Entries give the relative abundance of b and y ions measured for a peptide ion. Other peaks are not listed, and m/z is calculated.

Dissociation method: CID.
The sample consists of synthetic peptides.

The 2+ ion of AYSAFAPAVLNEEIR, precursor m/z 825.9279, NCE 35
235.108 2 b2+
288.203 21 y2+
322.140 8 b3+
393.177 11 b4+
417.246 12 y3+
472.264 1 y8++
520.790 25 y9++
540.245 47 b5+
546.288 12 y4+
556.309 16 y10++
611.282 200 b6+
629.843 10 y11++
660.331 73 y5+
665.362 12 y12++
708.878 32 y13++
773.415 132 y6+
779.372 27 b8+
790.409 7 y14++
872.484 38 y7+
878.441 74 b9+
943.521 24 y8+
991.525 39 b10+
1040.573 999 y9+
1105.568 6 b11+
1111.611 270 y10+
1234.610 13 b12+
1258.679 95 y11+
1329.716 14 y12+
1363.653 8 b13+
1416.748 5 y13+
1476.737 12 b14+

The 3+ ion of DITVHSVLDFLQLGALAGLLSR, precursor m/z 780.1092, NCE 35
229.118 5 b2+
262.151 108 y2+
273.174 7 y5++
327.166 8 b6++
330.166 16 b3+
365.235 3 y7++
375.235 95 y3+
429.234 17 b4+
429.264 17 y9++
433.243 6 b8++
488.319 137 y4+
545.341 753 y5+
549.835 31 y11++
564.290 24 b10++
566.293 25 b5+
606.377 36 y12++
616.378 293 y6+
620.832 34 b11++
653.325 35 b6+
679.911 59 y13++
684.862 80 b12++
729.462 132 y7+
737.425 93 y14++
741.404 215 b13++
752.394 544 b7+
769.914 69 b14++
793.967 4 y15++
800.499 31 y8+
805.433 189 b15++
843.501 16 y16++
857.520 132 y9+
861.975 189 b16++
865.478 29 b8+
887.017 20 y17++
897.493 999 b17++
926.004 246 b18++
955.547 6 y18++
970.604 48 y10+
980.505 46 b9+
982.546 356 b19++
1039.088 611 b20++
1055.605 13 y20++
1082.604 192 b21++
1098.663 13 y11+
1127.573 2 b10+
1240.657 28 b11+
1368.716 14 b12+
1473.842 8 y14+
1481.800 8 b13+

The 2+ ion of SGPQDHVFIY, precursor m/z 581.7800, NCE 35
182.081 120 y1+
242.114 30 b3+
295.165 238 y2+
311.633 49 b6++
361.167 5 b7++
370.172 122 b4+
397.198 84 y6++
434.701 278 b8++
442.234 375 y3+
461.227 24 y7++
485.199 24 b5+
491.243 857 b9++
509.753 339 y8++
538.264 127 y9++
541.302 52 y4+
622.258 49 b6+
678.361 41 y5+
721.326 115 b7+
793.388 49 y6+
868.395 568 b8+
921.446 18 y7+
981.479 999 b9+
1018.499 6 y8+
1075.521 18 y9+

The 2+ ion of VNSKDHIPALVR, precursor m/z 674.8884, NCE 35
214.119 16 b2+
274.187 17 y2+
301.151 18 b3+
341.169 16 b6++
387.271 17 y3+
403.256 15 y7++
429.246 59 b4+
446.238 9 b8++
458.309 30 y4+
460.769 36 y8++
524.817 142 y9++
538.298 23 b10++
544.273 188 b5+
555.361 999 y5+
568.333 362 y10++
625.354 161 y11++
668.445 179 y6+
681.331 24 b6+
794.416 473 b7+
805.504 457 y7+
891.468 17 b8+
920.531 426 y8+
962.505 19 b9+
1048.626 26 y9+
1075.589 28 b10+
1135.658 35 y10+
1174.658 76 b11+
1249.701 2 y11+

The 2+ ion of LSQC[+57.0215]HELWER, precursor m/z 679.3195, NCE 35
201.123 16 b2+
304.162 167 y2+
313.639 17 b5++
329.182 48 b3+
378.161 6 b6++
434.703 21 b7++
435.217 70 y6++
489.213 91 b4+
490.241 530 y3+
515.232 97 y7++
527.742 26 b8++
579.261 605 y8++
592.264 9 b9++
603.325 548 y4+
622.777 999 y9++
626.271 226 b5+
732.367 592 y5+
755.314 298 b6+
868.398 352 b7+
869.426 892 y6+
1029.457 551 y7+
1054.477 116 b8+
1157.516 123 y8+
1183.520 232 b9+
1244.548 14 y9+

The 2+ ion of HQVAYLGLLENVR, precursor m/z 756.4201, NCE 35
266.125 154 b2+
274.187 13 y2+
365.193 81 b3+
372.224 2 y6++
385.203 1 b7++
388.230 66 y3+
400.735 4 y7++
436.230 82 b4+
457.277 3 y8++
498.287 2 b9++
517.273 133 y4+
538.809 7 y9++
562.809 3 b10++
574.327 1 y10++
599.294 151 b5+
619.830 4 b11++
630.357 185 y5+
669.364 31 b12++
687.891 77 y12++
712.378 319 b6+
743.441 132 y6+
769.399 42 b7+
800.462 659 y7+
882.483 112 b8+
913.547 387 y8+
995.567 101 b9+
1076.610 329 y9+
1124.610 57 b10+
1147.647 657 y10+
1238.653 16 b11+
1246.715 999 y11+
1337.721 42 b12+
1374.774 127 y12+

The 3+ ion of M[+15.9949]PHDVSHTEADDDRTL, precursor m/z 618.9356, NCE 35
233.150 6 y2+
245.095 113 b2+
249.094 7 b4++
342.145 8 b6++
382.154 26 b3+
389.251 97 y3+
410.674 88 b7++
461.198 106 b8++
497.181 140 b4+
504.278 358 y4+
518.233 85 y9++
525.719 239 b9++
561.238 143 b10++
586.763 108 y10++
596.250 44 b5+
619.305 6 y5+
630.279 29 y11++
676.265 193 b12++
679.813 157 y12++
683.282 30 b6+
733.778 12 b13++
734.332 284 y6+
737.326 244 y13++
805.369 999 y7+
805.856 999 y14++
811.829 5 b14++
820.341 74 b7+
854.382 70 y15++
862.352 11 b15++
921.388 2 b8+
934.411 173 y8+
1035.459 94 y9+
1050.431 1 b9+
1121.468 2 b10+
1172.518 2 y10+
1259.550 8 y11+
1358.618 11 y12+